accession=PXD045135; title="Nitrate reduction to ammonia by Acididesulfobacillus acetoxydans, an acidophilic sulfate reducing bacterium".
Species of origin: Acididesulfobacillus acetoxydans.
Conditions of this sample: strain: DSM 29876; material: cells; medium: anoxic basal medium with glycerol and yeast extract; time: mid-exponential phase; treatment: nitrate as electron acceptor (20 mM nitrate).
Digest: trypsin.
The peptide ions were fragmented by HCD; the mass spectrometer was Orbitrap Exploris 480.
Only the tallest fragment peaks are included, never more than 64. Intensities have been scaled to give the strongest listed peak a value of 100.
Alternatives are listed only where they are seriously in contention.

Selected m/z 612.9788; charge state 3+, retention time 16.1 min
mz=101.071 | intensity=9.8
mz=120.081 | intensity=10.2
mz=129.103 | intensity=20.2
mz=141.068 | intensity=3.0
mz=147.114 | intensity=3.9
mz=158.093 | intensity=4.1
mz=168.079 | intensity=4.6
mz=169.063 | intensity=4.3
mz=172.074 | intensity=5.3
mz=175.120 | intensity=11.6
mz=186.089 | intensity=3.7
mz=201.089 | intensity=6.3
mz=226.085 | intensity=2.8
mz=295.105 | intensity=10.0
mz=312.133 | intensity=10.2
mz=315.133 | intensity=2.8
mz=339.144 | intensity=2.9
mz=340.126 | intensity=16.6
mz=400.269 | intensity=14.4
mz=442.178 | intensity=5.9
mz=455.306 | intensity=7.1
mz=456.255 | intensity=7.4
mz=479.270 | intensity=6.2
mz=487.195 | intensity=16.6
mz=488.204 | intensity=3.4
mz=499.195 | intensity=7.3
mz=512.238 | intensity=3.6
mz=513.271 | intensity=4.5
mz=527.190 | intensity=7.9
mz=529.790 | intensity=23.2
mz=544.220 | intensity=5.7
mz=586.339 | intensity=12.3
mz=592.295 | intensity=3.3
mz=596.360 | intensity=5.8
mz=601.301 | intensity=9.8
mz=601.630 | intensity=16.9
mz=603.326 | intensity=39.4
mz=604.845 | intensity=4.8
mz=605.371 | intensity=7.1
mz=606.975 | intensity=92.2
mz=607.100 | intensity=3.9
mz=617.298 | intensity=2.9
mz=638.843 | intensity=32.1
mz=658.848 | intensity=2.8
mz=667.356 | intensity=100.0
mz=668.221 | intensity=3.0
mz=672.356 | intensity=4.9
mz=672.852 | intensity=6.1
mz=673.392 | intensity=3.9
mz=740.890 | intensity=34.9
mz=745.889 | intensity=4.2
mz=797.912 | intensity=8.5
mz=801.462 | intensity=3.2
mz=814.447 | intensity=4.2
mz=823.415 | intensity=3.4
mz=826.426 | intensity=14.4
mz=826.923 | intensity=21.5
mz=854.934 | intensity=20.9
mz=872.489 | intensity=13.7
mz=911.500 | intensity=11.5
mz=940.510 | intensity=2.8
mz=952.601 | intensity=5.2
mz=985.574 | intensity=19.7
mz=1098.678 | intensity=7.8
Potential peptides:
1) QGGNFGAFTTNRPATAAR (prob. 0.99)
Chemical formula: C78H121N27O25
Precursor error: +6.5 ppm
Matched intensity: 66%
Backbone bonds with an ion: 11 of 17
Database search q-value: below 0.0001
Observed mass: 1835.915 Da
Fragment ions: a1 (101.071), imm(F) (120.081), a2 (158.093), b2-H2O (168.079), b2-NH3 (169.063), int(GN) (172.074), y1 (175.120), b2 (186.089), b3-NH3 (226.085), b4-H2O (339.144), b4-NH3 (340.126), y9²⁺ (479.270), b5-NH3 (487.195), y10²⁺ (529.790), b6-NH3 (544.220), y6 (586.339), y11²⁺ (603.326), precursor-H2O³⁺ (606.975), b12-H2O²⁺ (617.298), y12²⁺ (638.843), y13-NH3²⁺ (658.848), y13²⁺ (667.356), y14²⁺ (740.890), y15²⁺ (797.912), y16²⁺ (826.426), y16²⁺ M+1 (826.923), y17²⁺ (854.934), y9-NH3 (940.510)